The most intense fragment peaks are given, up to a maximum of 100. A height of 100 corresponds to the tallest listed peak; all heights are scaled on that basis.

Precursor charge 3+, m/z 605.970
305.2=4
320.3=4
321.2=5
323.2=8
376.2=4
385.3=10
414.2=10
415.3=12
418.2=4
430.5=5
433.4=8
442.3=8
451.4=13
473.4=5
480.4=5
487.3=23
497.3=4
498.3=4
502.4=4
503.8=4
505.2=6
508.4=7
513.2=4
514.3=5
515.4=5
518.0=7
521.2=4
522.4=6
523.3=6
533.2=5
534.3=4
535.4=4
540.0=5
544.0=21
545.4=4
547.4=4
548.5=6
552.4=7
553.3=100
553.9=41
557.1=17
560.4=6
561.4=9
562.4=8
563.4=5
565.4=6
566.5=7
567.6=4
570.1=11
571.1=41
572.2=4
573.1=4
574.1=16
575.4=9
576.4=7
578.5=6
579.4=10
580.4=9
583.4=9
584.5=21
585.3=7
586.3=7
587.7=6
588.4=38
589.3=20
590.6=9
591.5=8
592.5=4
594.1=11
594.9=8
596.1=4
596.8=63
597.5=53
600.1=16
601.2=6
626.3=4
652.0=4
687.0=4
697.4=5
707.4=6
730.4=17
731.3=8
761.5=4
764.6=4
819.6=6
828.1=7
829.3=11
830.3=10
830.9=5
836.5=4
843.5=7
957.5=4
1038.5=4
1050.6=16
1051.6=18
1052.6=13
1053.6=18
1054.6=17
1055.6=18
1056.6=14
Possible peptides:
  [TMTpro]-HEC[Carbamidomethyl]QNLESEPIR (99%)
Monoisotopic mass: 1814.8906 Da; Matched intensity: 23%; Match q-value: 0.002; Protein match: Centromere protein F (CENPF, P49454); Position in protein: 1164-1175; Taxon: Homo sapiens
Annotation: 385.3 y3+, 514.3 y4+, 730.4 y6+, 843.5 y7+, 957.5 y8+, 442.3 b1+, 571.1 b2+, 487.3 b5++, 544.0 b6++, 553.3 b2-H2O+, 414.2 a1+, 572.2 b2+ iso1

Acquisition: This sample is of Homo sapiens origin. Conditions of this sample: strain: HEK293; material: streptavidin pulldown of cell lysate; extract: biotinylated proteins (BASU proximity labelling, streptavidin enrichment); mixed conditions: ZIKV sfRNA-BoxB or control RNA motif, Zika virus or mock infection. Enzymatic digestion was performed using trypsin. Recorded with CID fragmentation (instrument: Q Exactive HF). MS2 resolution: low (0.5 m/z tolerance).